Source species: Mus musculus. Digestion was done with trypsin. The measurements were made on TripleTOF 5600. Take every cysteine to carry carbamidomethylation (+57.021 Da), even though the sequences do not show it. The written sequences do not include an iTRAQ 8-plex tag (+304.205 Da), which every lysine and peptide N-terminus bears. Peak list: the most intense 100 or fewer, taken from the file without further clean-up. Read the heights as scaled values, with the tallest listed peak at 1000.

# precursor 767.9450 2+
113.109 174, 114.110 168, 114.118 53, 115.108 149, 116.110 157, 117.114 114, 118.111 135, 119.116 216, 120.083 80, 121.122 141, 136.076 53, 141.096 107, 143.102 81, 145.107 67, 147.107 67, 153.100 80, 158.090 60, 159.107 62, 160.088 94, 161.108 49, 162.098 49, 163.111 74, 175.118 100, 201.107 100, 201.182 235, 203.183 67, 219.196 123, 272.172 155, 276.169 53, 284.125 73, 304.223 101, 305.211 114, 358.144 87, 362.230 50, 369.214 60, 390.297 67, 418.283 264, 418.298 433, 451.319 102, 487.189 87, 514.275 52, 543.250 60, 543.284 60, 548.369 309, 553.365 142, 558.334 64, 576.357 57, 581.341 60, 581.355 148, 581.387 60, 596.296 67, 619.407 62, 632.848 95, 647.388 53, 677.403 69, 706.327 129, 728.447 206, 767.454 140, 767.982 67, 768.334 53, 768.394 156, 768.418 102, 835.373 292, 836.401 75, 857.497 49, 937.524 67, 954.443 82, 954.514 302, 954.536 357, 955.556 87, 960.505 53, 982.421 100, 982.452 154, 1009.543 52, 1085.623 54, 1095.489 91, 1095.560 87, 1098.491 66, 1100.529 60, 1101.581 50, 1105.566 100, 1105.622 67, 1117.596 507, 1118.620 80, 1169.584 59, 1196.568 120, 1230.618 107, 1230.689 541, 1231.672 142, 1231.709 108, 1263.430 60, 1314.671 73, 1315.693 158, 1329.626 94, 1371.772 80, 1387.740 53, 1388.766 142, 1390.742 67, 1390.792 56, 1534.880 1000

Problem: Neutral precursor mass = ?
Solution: 1533.875 Da, calculated as (m/z − 1.00728) × 2.

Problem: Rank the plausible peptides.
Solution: LYPEGLAQLAR
Assignment confidence: 99%

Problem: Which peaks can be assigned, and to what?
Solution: 113.11: reporter, 114.11: reporter, 114.12: reporter, 115.11: reporter, 116.11: reporter, 117.11: reporter, 118.11: reporter, 119.12: reporter, 121.12: reporter, 136.08: imm(Y), 158.09: y1-NH3, 175.12: y1, 284.13: internal PEG, 305.21: intact tag, 390.30: a1, 418.30: b1, 553.37: a2, 558.33: y5, 581.36: b2, 728.45: y7, 857.50: y8, 937.52: y9-NH3, 954.54: y9, 1117.60: y10, 1534.88: parent

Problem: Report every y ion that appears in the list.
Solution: y1, y5, y7, y8, y9 and y10.

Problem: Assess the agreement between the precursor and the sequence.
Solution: The error is -4.4 ppm relative to the theoretical m/z of 767.9484.

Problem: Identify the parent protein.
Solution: V-type proton ATPase subunit d 1 (Atp6v0d1, P51863), residues 247 to 257.

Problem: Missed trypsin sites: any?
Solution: Zero.